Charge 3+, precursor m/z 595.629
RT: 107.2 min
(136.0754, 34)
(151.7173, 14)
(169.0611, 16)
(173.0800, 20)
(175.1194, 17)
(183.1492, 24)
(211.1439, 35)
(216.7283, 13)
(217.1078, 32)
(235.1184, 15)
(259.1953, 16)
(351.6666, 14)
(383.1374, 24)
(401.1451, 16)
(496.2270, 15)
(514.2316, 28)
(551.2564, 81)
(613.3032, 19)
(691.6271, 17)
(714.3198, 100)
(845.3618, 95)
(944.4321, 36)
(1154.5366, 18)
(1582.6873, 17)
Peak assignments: 175.12 -> y1 +R | 551.26 -> y4 +FND | 714.32 -> y5 +Y | 845.36 -> y6 +M | 944.43 -> y7 +V | 169.06 -> b2-H2O | 401.15 -> b4-H2O | 514.23 -> b5-H2O | 613.30 -> b6-H2O | 183.15 -> internal-PL-CO | 211.14 -> internal-PL | 136.08 -> immonium Y
Rank 1: EGMTLVPLVMYFNDR [fairly confident]
Modifications: none; Elemental formula: C80H125N19O23S2; Monoisotopic mass: 1783.8637 Da; Share of listed intensity explained: 70%; Backbone bonds with an ion: 5 of 14; Order taken from the database: E1-L8, F12-D14

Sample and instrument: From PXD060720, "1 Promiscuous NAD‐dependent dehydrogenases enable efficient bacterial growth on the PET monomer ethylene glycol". The sample was sourced from Paracoccus denitrificans SD1. enzyme=trypsin. Note that the data were acquired on Orbitrap Exploris 480 with HCD fragmentation.